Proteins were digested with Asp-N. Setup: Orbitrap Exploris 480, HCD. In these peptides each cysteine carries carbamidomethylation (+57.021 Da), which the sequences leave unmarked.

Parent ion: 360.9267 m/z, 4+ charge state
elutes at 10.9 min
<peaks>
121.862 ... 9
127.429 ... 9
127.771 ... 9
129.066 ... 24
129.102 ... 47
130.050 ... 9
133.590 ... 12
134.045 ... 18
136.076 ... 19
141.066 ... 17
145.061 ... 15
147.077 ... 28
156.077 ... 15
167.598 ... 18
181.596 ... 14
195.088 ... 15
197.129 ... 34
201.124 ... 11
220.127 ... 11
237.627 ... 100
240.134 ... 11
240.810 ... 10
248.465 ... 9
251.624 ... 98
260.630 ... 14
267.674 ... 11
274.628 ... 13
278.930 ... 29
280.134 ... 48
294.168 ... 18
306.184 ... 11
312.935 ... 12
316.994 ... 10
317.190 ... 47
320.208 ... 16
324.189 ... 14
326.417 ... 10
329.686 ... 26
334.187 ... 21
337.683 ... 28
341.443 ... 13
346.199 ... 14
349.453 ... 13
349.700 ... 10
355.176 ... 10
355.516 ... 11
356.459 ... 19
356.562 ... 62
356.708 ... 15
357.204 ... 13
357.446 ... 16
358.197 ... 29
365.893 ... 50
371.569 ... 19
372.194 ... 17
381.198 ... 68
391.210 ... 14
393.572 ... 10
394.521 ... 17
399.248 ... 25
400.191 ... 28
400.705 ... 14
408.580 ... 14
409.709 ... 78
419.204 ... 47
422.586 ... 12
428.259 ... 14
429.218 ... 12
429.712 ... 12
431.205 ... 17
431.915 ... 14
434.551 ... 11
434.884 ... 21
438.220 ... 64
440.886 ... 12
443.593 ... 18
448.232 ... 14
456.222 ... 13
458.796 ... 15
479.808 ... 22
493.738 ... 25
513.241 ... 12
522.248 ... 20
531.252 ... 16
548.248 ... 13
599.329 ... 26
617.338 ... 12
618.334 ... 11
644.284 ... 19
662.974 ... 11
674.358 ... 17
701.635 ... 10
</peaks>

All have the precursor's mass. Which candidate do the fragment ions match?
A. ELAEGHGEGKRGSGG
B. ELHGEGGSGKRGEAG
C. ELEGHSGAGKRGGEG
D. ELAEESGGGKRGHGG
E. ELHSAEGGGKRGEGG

It is B, ELHGEGGSGKRGEAG. Match counts for b and y ions: 2 for A, 9 for B, 2 for C, 2 for D and 2 for E.

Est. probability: 0.99
Labelled peaks: 147.08 [y2], 617.34 [y6], 674.36 [y7], 337.68 [y7^2], 381.20 [y8^2], 409.71 [y9^2], 438.22 [y10^2], 531.25 [y12^2], 400.19 [y13^3], 129.07 [y2-H2O], 599.33 [y6-H2O], 372.19 [y8-H2O^2], 400.71 [y9-H2O^2], 429.22 [y10-H2O^2], 429.71 [y10-NH3^2], 493.74 [y11-H2O^2], 522.25 [y12-H2O^2], 181.60 [b3-H2O^2], 419.20 [b4-H2O], 548.25 [b5-H2O], 274.63 [b5-H2O^2], 399.25 [int GKRG]